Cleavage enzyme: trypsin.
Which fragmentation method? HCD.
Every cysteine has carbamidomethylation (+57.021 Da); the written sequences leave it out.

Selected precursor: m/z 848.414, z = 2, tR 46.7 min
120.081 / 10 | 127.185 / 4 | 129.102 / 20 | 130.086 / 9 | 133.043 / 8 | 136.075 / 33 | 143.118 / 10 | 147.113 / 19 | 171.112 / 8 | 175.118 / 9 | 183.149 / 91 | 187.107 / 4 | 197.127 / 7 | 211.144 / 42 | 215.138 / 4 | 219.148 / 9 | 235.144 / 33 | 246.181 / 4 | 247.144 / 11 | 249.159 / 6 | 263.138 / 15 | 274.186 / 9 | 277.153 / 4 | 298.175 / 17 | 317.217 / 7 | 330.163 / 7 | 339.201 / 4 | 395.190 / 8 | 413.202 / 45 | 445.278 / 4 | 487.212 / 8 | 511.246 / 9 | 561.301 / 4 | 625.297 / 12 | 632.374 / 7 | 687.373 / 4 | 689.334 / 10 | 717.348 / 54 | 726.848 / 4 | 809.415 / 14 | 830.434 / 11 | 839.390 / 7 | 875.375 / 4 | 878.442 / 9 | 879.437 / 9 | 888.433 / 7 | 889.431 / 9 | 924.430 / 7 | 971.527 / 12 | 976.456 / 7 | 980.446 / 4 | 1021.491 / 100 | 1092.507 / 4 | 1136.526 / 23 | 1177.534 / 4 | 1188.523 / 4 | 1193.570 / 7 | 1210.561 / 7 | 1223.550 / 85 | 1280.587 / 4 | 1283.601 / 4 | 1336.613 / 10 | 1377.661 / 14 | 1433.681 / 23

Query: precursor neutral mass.
Neutral mass = 2 × (m/z − 1.00728) = 1694.813 Da.

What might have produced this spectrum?
YVPISDPDSNYQAVK 0.99

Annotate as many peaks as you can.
{"129.102": "y1-H2O", "130.086": "y1-NH3", "136.075": "immonium Y", "143.118": "int AV-CO", "147.113": "y1", "171.112": "int AV", "183.149": "int PI-CO", "197.127": "int VP", "211.144": "int PI", "235.144": "a2", "246.181": "y2", "263.138": "b2", "298.175": "int PIS", "317.217": "y3", "413.202": "int PISD", "445.278": "y4", "511.246": "y9 2+", "717.348": "y13 2+", "809.415": "y7", "924.430": "y8", "1021.491": "y9", "1136.526": "y10", "1223.550": "y11", "1336.613": "y12", "1433.681": "y13"}

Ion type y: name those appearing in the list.
y1, y2, y3, y4, y7, y8, y9, y10, y11, y12 and y13.

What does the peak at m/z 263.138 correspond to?
Ion: b2. m/z: 263.138. Corresponds to the first 2 residues (YV), charge 1+.

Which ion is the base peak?
The ion at m/z 1021.491 is y9, corresponding to the last 9 residues (PDSNYQAVK), charge 1+.

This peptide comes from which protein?
6-phosphogluconolactonase (Pgls, A0A2B4S821), residues 289 to 303.